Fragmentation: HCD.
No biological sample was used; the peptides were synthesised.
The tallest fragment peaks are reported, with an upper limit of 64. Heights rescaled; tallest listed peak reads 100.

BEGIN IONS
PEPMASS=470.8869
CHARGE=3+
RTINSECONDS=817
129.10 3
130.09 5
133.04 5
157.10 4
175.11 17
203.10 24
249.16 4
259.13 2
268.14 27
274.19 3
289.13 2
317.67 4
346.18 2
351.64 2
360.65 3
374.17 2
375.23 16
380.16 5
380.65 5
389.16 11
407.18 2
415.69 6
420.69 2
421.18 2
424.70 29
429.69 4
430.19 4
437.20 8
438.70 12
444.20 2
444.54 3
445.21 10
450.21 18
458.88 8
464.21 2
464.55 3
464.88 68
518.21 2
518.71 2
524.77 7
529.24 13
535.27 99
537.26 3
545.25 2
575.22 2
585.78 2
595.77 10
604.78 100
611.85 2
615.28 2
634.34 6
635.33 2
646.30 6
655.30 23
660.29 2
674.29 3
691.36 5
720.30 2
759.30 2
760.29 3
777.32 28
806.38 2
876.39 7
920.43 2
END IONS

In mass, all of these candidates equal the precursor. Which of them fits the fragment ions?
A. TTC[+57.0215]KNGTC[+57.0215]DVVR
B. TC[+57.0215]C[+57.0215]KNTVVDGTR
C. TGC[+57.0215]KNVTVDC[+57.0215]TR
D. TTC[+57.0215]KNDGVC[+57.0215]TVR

D, namely TTC[+57.0215]KNDGVC[+57.0215]TVR.

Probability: 99%
Peak assignments: y2 +VR 274.19, y3 +T 375.23, y4 +C[+57.0215] 535.27, y4^2+ 268.14, y5 +V 634.34, y5^2+ 317.67, y6 +G 691.36, y6^2+ 346.18, y7 +D 806.38, y8 +N 920.43, y9^2+ +K 524.77, y10^2+ +C[+57.0215] 604.78, y11^2+ +T 655.30, y11^3+ 437.20, b2 +TT 203.10, b6 720.30, b6^2+ 360.65, b7 +G 777.32, b7^2+ 389.16, b8 +V 876.39, b8^2+ 438.70, b9^2+ +C[+57.0215] 518.71, y4-H2O^2+ 259.13, y10-H2O^2+ 595.77, y11-H2O^2+ 646.30, b6-H2O^2+ 351.64, b7-H2O 759.30, b7-NH3 760.29, b7-H2O^2+ 380.16, b7-NH3^2+ 380.65, b8-H2O^2+ 429.69, b8-NH3^2+ 430.19, a2 175.11, parent-H2O^3+ 464.88, int GV-CO 129.10, int GV 157.10, int C[+57.0215]K 289.13, imm C(cam) 133.04